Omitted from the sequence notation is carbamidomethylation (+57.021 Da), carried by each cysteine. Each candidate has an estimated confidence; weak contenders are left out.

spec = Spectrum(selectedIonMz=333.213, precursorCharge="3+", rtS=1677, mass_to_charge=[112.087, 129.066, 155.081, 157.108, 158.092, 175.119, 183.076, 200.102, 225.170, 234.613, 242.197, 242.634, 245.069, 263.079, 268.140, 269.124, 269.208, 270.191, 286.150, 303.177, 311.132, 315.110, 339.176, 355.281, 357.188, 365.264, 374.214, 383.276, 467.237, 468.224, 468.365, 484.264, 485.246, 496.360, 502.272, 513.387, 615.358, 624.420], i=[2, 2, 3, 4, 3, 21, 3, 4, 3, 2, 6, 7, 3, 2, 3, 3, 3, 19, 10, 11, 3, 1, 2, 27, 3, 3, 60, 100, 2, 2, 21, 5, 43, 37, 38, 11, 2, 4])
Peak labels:
mz,ion
175.119,y1
303.177,y2
374.214,y3
502.272,y4
615.358,y5
270.191,b2
383.276,b3
496.360,b4
624.420,b5
157.108,y1-H2O
158.092,y1-NH3
286.150,y2-NH3
357.188,y3-NH3
484.264,y4-H2O
485.246,y4-NH3
365.264,b3-H2O
242.197,a2
355.281,a3
468.365,a4
200.102,internal QA
112.087,R-NH3 immonium
Candidates:
1) RILIQAQR (prob. 0.99)
Modifications: none
Chemical formula: C43H80N16O11
Bonds covered: 6 of 7
From protein: Signal transducer and activator of transcription 2 (STAT2, P52630)
Organism: Homo sapiens

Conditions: The origin of the sample is Homo sapiens. Cleaved with trypsin. Fragmentation: HCD.